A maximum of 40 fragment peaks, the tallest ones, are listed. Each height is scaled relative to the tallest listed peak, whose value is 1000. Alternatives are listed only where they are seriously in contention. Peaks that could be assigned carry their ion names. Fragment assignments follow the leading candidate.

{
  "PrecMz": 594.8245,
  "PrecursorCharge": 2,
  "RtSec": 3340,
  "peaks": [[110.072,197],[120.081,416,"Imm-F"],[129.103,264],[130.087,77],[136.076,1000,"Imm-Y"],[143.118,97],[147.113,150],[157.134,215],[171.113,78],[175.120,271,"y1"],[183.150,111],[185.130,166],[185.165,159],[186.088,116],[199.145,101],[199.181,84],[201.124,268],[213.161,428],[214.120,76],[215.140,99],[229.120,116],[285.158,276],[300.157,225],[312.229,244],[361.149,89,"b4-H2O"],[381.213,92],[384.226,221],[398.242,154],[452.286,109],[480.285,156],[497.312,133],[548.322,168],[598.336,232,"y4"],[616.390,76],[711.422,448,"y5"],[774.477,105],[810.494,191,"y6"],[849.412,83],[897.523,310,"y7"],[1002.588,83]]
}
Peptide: AGYSVIFLYR
Est. probability: 99%
Not ruled out: none in contention
Modifications: none
Chemical formula: C58H85N13O14
Calculated monoisotopic mass: 1187.6339 Da
Precursor error: +0.5 ppm
Bond coverage: 5 of 9
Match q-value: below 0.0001
Measured neutral mass: 1187.634 Da
Stretches of unproven order: A1-Y3, F7-Y9

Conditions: Protease: trypsin. Note that fragmentation was by HCD.